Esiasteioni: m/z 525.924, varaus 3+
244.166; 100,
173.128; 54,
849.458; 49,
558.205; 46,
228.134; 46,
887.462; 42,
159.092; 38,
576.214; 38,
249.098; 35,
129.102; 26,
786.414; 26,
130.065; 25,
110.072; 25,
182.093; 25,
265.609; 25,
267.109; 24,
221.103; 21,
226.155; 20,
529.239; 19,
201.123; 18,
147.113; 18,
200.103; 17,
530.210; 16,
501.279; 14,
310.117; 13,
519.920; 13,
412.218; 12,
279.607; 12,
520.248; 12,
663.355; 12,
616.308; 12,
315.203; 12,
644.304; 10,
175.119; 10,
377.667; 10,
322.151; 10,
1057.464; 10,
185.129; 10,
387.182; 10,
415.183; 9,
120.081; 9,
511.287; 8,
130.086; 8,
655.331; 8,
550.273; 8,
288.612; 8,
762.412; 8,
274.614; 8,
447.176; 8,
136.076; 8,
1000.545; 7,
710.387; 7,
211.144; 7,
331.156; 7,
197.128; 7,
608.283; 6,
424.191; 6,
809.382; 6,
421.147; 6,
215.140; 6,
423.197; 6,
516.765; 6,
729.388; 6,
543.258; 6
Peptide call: EHN[+0.9840]GHITGIDWAPK
ID confidence: 0.95
Alternatives: none
Theoretical neutral mass: 1574.7478 Da
Backbone bonds with an ion: 10 of 13
Protein: Actin-related protein 2/3 complex subunit 1A (ARPC1A, Q1JP79)
Location: 50-63
Organism: Bos taurus
Precursor neutral mass: 1574.750 Da
Peak annotations: [(110.07, "imm(H)"), (129.10, "y(1)-18"), (130.09, "y(1)-17"), (147.11, "y(1)"), (159.09, "imm(W)"), (197.13, "internal IT-18"), (215.14, "internal IT"), (226.16, "y(2)-18"), (244.17, "y(2)"), (249.10, "b(2)-18"), (267.11, "b(2)"), (279.61, "b(5)-18^2+"), (288.61, "b(5)^2+"), (310.12, "internal HN[+0.9840]G"), (315.20, "y(3)"), (415.18, "b(8)-18^2+"), (421.15, "b(4)-18"), (423.20, "internal N[+0.9840]GHI"), (424.19, "b(8)^2+"), (447.18, "internal HN[+0.9840]GH"), (501.28, "y(4)"), (519.92, "p-18^3+"), (520.25, "p-17^3+"), (529.24, "b(10)-18^2+"), (558.21, "b(5)-18"), (576.21, "b(5)"), (616.31, "y(5)"), (655.33, "y(12)^2+"), (729.39, "y(6)"), (786.41, "y(7)"), (887.46, "y(8)"), (1000.55, "y(9)"), (1057.46, "b(10)-18")]

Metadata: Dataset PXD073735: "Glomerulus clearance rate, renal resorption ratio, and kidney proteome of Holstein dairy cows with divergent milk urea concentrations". Derived from Bos taurus. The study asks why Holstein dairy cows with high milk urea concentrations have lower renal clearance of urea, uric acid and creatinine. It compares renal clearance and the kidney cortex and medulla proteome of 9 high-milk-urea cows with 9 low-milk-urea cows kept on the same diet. Conditions of this sample: strain: German Holstein; material: kidney cortex and medulla; medium: total mixed ration, 15% crude protein. For digestion, trypsin was used. Instrument used: Q Exactive HF.